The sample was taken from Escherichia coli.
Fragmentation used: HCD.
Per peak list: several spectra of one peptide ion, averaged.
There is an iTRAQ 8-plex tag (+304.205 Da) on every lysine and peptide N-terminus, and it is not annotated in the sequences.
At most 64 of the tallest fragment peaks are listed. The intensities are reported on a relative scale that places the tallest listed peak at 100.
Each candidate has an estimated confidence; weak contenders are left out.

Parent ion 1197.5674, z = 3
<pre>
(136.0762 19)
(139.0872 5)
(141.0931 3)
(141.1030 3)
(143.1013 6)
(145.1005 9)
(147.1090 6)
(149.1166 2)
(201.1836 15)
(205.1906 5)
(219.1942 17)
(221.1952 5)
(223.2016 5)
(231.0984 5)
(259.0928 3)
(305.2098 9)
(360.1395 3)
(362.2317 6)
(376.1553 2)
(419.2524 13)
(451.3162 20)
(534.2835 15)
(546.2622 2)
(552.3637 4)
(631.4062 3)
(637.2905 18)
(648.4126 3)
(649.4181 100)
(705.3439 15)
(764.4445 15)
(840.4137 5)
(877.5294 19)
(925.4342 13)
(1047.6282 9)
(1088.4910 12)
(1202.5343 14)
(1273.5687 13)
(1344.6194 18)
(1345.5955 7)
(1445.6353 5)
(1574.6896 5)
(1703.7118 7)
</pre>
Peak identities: 451.32 y1; 552.36 y2; 649.42 y3; 764.44 y4; 877.53 y5; 1047.63 y7; 362.23 b1; 419.25 b2; 534.28 b3; 705.34 b5; 925.43 b7; 1088.49 b8; 1202.53 b9; 1273.57 b10; 1344.62 b11; 1445.64 b12; 1574.69 b13; 1703.71 b14; 631.41 y3-H2O; 231.10 int. TE; 259.09 int. EE; 360.14 int. TEE; 376.16 int. IDM(ox); 136.08 imm(Y); 305.21 tag ion
Top candidate: GGDGNYGYNAATEEYGNMIDM(ox)GILDPTK, 55% or GGDGNYGYNAATEEYGNM(ox)IDMGILDPTK, 40%
Protein match: Chaperonin GroEL (groEL, P0A6F5)
Protein positions: 471-498
Species: Escherichia coli